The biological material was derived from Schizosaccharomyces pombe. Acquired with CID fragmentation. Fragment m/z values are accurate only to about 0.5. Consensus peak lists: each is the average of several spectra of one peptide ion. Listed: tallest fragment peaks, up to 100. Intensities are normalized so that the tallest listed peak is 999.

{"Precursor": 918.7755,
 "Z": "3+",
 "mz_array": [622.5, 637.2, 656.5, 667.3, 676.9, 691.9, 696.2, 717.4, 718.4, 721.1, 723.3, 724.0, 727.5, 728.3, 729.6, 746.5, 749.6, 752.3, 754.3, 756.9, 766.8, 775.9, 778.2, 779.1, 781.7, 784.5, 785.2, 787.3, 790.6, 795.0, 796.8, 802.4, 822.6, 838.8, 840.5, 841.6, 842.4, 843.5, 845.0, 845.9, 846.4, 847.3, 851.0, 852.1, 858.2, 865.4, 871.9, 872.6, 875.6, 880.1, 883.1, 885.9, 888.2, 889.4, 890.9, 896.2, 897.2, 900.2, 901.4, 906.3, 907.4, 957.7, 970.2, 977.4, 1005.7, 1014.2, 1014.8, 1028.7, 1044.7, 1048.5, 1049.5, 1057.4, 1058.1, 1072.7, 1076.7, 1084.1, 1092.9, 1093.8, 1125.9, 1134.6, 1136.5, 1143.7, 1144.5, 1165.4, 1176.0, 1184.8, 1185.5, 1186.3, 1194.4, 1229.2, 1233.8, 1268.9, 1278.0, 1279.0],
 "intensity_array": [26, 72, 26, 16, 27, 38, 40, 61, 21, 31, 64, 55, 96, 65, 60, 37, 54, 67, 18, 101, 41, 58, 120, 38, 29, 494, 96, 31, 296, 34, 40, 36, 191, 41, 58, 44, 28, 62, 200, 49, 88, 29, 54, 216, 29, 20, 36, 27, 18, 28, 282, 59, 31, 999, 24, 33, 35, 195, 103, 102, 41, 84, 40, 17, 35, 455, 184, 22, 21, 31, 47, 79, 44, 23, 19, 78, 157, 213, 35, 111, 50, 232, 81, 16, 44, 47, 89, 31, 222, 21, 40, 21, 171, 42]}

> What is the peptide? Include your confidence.
SLPADKDIHINWTGHGGNISATTYDA - 0.99

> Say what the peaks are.
y_17++ or b_25+++ at 889.4; b_19++ at 1014.2; b_22++ at 1143.7; b_23++ at 1194.4; y_19++ at 1014.8; y_24++ at 1278.0; b_21++ at 1092.9; b_22-H2O++ at 1134.6; b_7+ at 727.5; b_18++ at 957.7; b_8+ at 840.5

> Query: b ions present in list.
b7, b8, b18, b19, b21, b22 and b23.

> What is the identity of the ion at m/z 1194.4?
That's b_23++ at m/z 1194.4, in other words the first 23 residues (SLPADKDIHINWTGHGGNISATT), charge 2+.